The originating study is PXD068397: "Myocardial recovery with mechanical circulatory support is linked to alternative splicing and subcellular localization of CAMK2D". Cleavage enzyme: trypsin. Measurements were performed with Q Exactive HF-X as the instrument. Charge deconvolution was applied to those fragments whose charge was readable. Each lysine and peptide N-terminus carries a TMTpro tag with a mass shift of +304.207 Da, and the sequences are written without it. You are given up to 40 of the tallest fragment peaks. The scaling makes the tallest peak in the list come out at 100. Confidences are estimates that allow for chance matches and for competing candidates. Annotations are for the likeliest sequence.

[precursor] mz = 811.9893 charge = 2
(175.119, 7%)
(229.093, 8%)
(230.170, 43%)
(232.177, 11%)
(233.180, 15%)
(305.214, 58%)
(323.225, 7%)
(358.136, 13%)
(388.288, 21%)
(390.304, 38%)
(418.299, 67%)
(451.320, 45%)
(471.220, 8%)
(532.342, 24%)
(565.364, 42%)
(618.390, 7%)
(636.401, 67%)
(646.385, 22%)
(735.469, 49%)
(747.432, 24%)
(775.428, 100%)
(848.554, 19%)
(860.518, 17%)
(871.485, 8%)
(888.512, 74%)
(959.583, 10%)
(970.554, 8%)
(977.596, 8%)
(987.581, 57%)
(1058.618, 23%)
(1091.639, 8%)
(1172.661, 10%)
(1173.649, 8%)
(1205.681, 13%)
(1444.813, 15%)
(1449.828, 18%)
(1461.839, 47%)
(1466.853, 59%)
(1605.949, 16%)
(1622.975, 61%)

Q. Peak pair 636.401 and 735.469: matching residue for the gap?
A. A residue mass of 99.068, that of valine (V), matches the observed gap of 99.068.

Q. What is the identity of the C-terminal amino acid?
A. The residue is lysine (K).

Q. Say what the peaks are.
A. 451.32 -> y1, 565.36 -> y2, 636.40 -> y3, 735.47 -> y4, 848.55 -> y5, 977.60 -> y6, 1091.64 -> y7, 1205.68 -> y8, 418.30 -> b1, 532.34 -> b2, 646.39 -> b3, 775.43 -> b4, 888.51 -> b5, 987.58 -> b6, 1058.62 -> b7, 1172.66 -> b8, 959.58 -> y6-H2O, 871.49 -> b5-NH3, 970.55 -> b6-NH3, 390.30 -> a1, 618.39 -> a3, 747.43 -> a4, 860.52 -> a5, 1622.98 -> precursor, 229.09 -> internal NN, 358.14 -> internal NNE, 471.22 -> internal NNEI, 305.21 -> whole tag

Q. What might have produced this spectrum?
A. LNNEIVANK (very high, 99%)